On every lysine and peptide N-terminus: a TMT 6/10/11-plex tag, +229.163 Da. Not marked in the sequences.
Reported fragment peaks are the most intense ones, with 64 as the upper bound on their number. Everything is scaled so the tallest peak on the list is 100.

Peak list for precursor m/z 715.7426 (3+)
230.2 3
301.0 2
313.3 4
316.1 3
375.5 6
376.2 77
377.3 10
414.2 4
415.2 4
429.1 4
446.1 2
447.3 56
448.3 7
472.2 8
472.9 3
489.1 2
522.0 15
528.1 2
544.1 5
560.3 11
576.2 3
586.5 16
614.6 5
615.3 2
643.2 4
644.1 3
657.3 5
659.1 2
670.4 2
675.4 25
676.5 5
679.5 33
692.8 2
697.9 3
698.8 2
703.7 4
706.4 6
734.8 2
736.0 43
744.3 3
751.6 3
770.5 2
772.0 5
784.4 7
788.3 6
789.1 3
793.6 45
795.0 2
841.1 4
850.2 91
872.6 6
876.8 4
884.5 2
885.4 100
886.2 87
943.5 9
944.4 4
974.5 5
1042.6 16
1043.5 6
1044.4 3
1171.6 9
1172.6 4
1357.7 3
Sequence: ALTQTQAVEGEIDLAK
Assignment confidence: very strong
Matched intensity: 76%
Precursor neutral mass: 2144.206 Da
Peptide ends: one end was not made by the enzyme
Peak annotations:
y1	376.2
y1+i	377.3
b2	414.2
y2	447.3
y2+i	448.3
b8^2	522.0
y3	560.3
b9^2	586.5
b4	643.2
y4-H2O	657.3
b11-H2O^2	670.4
y4	675.4
y4+i	676.5
b11^2	679.5
b12^2	736.0
b5	744.3
y5-H2O	770.5
b13-H2O^2	784.4
y5	788.3
b13^2	793.6
b14^2	850.2
b6	872.6
b15^2	885.4
b7	943.5
b7+i	944.4
y7	974.5
b8	1042.6
b8+i	1043.5
b9	1171.6
b9+i	1172.6
b11	1357.7

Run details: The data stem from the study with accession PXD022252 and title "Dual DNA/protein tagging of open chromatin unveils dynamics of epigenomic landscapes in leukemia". Material from Homo sapiens was analysed. Experimental condition: material: nuclear lysate; extract: streptavidin enrichment of biotin-tagged chromatin proteins. The enzyme used for digestion was trypsin. Instrument used: LTQ Orbitrap. Fragmentation used: CID. MS2 resolution: low (0.5 m/z tolerance).